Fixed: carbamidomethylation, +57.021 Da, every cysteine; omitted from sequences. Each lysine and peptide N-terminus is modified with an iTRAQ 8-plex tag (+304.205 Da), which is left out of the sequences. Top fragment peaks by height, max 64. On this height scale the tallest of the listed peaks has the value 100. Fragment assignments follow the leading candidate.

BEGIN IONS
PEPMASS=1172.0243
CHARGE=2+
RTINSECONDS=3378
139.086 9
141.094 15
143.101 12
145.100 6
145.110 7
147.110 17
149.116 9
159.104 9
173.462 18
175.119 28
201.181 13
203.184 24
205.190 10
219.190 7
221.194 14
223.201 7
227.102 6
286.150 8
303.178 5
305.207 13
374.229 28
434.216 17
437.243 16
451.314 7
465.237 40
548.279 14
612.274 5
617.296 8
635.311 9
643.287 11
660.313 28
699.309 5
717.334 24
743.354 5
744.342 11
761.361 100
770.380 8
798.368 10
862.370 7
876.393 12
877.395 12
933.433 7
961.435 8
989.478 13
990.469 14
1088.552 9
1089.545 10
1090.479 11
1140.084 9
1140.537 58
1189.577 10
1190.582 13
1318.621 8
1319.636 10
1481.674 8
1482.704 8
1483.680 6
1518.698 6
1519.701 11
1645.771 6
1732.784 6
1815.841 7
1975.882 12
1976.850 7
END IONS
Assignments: 175.119 = y1 | 286.150 = y2-17 | 303.178 = y2 | 434.216 = y3 | 437.243 = a1 | 465.237 = b1 | 548.279 = b2-64 | 612.274 = b2 | 635.311 = b3-64 | 643.287 = y5-17 | 660.313 = y5 | 699.309 = b3 | 743.354 = y6-18 | 744.342 = y6-17 | 761.361 = y6 | 862.370 = b4 | 876.393 = y7 | 877.395 = y7 isotope | 961.435 = b5-64 | 989.478 = y8 | 1088.552 = y9 | 1090.479 = b6-64 | 1189.577 = y10 | 1190.582 = y10 isotope | 1318.621 = y11 | 1319.636 = y11 isotope | 1481.674 = y12 | 1518.698 = b10-64 | 1519.701 = b10-64 isotope
Candidate: CM[+15.9949]SYYETVLDTPEMQR
P(correct): 0.99
Alternatives: none
Modified residues: oxidation on M2; Molecular formula: C92[13C]7H155N24[15N]O34S3; Bonds covered: 14 of 15; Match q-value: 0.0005; Precursor neutral mass: 2342.034 Da; Order not shown by the fragments: P12-E13

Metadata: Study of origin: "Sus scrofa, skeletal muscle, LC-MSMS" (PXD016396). The sample comes from Sus scrofa domesticus. Recorded for this sample: run type: fraction series; strain: Duroc x Landrace x Large White crossbred; material: longissimus dorsi skeletal muscle; multiplexed diets: control (1.31% lysine), lysine deficiency (0.83% lysine), lysine rescue, pooled reference; fraction: 10. Enzyme used for proteolysis: trypsin. Fragmentation: HCD; instrument: Orbitrap Fusion.